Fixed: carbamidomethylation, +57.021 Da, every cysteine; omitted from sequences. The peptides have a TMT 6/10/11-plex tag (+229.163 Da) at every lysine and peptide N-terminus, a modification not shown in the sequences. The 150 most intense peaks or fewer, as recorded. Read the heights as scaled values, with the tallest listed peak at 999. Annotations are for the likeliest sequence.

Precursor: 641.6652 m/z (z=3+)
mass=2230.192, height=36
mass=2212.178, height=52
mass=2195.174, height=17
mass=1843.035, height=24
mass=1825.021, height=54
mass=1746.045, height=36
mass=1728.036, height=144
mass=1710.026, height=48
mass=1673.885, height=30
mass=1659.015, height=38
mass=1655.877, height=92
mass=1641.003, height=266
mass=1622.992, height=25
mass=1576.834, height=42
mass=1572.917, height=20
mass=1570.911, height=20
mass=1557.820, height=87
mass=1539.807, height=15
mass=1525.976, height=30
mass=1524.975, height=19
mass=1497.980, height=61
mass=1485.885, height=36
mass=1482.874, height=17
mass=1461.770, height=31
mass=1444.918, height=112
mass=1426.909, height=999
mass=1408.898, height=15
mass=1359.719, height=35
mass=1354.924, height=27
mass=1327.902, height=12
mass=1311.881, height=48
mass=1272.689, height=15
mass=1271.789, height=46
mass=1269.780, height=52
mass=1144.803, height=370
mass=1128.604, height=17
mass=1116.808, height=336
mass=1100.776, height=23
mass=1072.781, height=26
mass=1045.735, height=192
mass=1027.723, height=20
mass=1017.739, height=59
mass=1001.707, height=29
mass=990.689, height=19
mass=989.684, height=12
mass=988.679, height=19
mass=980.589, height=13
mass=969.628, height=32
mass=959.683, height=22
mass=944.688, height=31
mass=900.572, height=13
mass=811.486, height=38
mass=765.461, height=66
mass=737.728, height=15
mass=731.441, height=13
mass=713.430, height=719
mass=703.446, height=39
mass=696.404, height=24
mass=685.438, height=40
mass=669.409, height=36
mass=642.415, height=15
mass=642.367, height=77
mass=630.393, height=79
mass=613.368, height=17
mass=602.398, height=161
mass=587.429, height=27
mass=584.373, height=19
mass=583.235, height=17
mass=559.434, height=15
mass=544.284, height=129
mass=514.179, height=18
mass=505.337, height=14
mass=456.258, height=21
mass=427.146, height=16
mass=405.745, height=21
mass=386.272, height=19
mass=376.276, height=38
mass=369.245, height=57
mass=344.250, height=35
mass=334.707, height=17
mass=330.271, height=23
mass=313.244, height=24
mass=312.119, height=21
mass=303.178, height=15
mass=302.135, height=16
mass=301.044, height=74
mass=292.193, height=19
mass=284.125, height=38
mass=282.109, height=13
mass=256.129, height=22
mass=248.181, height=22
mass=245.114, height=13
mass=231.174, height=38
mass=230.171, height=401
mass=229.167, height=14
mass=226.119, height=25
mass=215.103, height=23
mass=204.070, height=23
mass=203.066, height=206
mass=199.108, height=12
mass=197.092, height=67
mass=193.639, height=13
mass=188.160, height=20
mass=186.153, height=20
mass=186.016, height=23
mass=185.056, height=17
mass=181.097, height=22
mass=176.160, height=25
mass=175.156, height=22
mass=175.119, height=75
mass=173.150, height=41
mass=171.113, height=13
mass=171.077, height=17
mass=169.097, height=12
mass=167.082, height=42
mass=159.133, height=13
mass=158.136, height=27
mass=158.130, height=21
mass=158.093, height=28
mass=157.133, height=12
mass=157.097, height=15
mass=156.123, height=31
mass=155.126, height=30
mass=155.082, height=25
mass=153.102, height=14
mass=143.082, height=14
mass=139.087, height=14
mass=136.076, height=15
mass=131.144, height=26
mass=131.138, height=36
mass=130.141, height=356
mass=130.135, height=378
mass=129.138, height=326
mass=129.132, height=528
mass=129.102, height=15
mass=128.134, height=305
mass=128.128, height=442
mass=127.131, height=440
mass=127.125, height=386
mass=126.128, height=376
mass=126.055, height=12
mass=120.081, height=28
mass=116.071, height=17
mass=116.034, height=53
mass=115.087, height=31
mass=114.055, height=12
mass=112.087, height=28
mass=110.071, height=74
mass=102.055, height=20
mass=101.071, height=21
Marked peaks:
ion	m/z
y1 +S(ph)	186.02
y2 +D	301.04
b1 +K	587.43
b2 +K	944.69
b3 +T	1045.74
b4 +V	1144.80
y2-H3PO4	203.07
y3-H3PO4	302.14
b3-H2O	1027.72
b8-H3PO4	1524.98
a1	559.43
a3	1017.74
a4	1116.81
tag ion	230.17
tag reporter	126.13
tag reporter	127.13
tag reporter	127.13
tag reporter	128.13
tag reporter	128.13
tag reporter	129.13
tag reporter	129.14
tag reporter	130.14
tag reporter	130.14
tag reporter	131.14
tag reporter	131.14
y2-H3PO4 M+1	204.07
tag ion M+1	231.17
b8-H3PO4 M+1	1525.98
Peptide matches:
1) KKTVPS(ph)DVDS(ph) (prob. 90%)
PTMs: phosphorylation on S6 and phosphorylation on S10 | Formula: C69[13C]12H140N15[15N]3O30P2 | Precursor error: -1.8 ppm | Share of listed intensity explained: 49% | Cleavages seen: 6 of 9 | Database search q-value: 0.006 | Protein: Receptor expression-enhancing protein 4 (REEP4, Q9H6H4) | Organism: Homo sapiens

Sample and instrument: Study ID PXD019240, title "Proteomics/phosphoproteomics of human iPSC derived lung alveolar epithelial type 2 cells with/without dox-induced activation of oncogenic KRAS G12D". The material is from Homo sapiens. The sample: strain: iPSC line with NKX2-1 GFP and SFTPC tdTomato reporters; material: iPSC-derived alveolar epithelial type 2 cells; genotype: doxycycline-inducible KRAS G12D in AAVS1; extract: phosphopeptide enrichment; tmt mix: doxycycline vs vehicle. Proteins were cut into peptides with trypsin. The spectra were recorded on Q Exactive HF-X. Processing: isotope clusters collapsed and converted to charge 1; other peaks left as measured.